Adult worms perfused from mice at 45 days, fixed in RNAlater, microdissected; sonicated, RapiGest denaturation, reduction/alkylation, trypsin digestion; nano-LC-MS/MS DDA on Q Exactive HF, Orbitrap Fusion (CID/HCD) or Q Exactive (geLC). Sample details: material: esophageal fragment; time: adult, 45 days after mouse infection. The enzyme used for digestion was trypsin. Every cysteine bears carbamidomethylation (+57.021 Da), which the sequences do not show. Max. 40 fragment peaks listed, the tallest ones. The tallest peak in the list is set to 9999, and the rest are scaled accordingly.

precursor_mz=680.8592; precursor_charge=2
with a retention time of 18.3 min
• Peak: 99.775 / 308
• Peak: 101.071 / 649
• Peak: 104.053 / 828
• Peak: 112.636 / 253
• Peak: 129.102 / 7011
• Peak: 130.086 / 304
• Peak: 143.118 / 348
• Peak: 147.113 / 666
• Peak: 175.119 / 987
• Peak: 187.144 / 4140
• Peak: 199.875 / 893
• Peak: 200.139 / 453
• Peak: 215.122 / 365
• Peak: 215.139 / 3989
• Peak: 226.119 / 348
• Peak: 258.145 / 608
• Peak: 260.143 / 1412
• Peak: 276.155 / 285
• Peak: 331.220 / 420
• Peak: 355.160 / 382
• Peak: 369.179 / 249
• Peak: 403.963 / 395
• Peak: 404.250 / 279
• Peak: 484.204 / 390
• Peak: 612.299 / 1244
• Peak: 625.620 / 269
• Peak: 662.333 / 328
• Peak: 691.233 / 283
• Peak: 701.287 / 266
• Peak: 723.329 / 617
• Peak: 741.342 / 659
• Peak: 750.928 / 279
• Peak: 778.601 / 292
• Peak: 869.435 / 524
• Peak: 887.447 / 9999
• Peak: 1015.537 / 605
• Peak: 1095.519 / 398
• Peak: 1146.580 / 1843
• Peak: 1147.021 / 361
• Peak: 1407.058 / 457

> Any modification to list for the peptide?
Nope.

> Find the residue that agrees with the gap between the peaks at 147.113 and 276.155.
That is a gap of 129.042, so it matches glutamate (E) (residue mass 129.043).

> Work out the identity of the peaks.
- 147.113: y1 +K
- 276.155: y2 +E
- 404.250: y3 +K
- 662.333: y5 +EE
- 887.447: y7 +PQ
- 1015.537: y8 +K
- 1146.580: y9 +M
- 215.139: b2 +TL
- 129.102: y1-H2O
- 130.086: y1-NH3
- 258.145: y2-H2O
- 869.435: y7-H2O
- 187.144: a2
- 226.119: internal PQ
- 260.143: internal MK
- 355.160: internal PQE
- 484.204: internal PQEE
- 612.299: internal PQEEK
- 741.342: internal PQEEKE
- 101.071: imm Q
- 104.053: imm M

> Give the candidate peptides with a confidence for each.
TLMKPQEEKEK, 0.99

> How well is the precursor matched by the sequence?
Computed m/z 680.8607, giving -2.2 ppm error.

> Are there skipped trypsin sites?
Total missed: 1 (after K9).

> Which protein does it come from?
Glutathione S-transferase class-mu 28 kDa isozyme (GST28, P09792), residues 112 to 122 (other genes whose proteins hold it: 2).